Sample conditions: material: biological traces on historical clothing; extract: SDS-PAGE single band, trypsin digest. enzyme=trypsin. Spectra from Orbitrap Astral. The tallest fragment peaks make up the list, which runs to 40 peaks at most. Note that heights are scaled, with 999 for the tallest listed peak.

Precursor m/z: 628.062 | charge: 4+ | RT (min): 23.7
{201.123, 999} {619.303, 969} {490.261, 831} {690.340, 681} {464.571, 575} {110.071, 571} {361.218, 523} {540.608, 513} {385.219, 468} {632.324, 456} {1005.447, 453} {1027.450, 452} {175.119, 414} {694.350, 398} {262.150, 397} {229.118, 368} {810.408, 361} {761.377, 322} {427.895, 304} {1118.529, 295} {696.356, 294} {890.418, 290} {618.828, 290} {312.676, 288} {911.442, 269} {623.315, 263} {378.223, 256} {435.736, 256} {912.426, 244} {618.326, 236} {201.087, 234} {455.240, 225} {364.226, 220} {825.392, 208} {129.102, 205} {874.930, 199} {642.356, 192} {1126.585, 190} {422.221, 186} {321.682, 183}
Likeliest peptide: RIDKELDAANHQIDEAAEEVSR (0.50); else RIDKELDAANHQLDEAAEEVSR (0.50)
These differ only by I and L, which have the same mass.
Precursor neutral mass: 2508.219 Da
Peak assignments (top candidate):
{201.123, 999} [?] {619.303, 969} [y5] {490.261, 831} [y4] {690.340, 681} [y6] {464.571, 575} [b12(3+)] {110.071, 571} [immonium H] {361.218, 523} [y3] {540.608, 513} [b14(3+)] {385.219, 468} [b3] {632.324, 456} [b11(2+)] {1005.447, 453} [y9] {1027.450, 452} [?] {175.119, 414} [y1] {694.350, 398} [?] {262.150, 397} [y2] {229.118, 368} [?] {810.408, 361} [b14(2+)] {761.377, 322} [y7] {427.895, 304} [?] {1118.529, 295} [y10] {696.356, 294} [b12(2+)] {890.418, 290} [y8] {618.828, 290} [?] {312.676, 288} [b5-18(2+)] {911.442, 269} [?] {623.315, 263} [b11-18(2+)] {378.223, 256} [b6(2+)] {435.736, 256} [b7(2+)] {912.426, 244} [?] {618.326, 236} [?] {201.087, 234} [int EA] {455.240, 225} [?] {364.226, 220} [?] {825.392, 208} [?] {129.102, 205} [?] {874.930, 199} [b15(2+)] {642.356, 192} [b5] {1126.585, 190} [b10] {422.221, 186} [?] {321.682, 183} [b5(2+)]
Probable second peptide in the scan: DIDSMAADVYR, 2+, precursor 628.29. Ions: b2 229.118, y6 694.350, y7 825.392, y8 912.426, y9 1027.450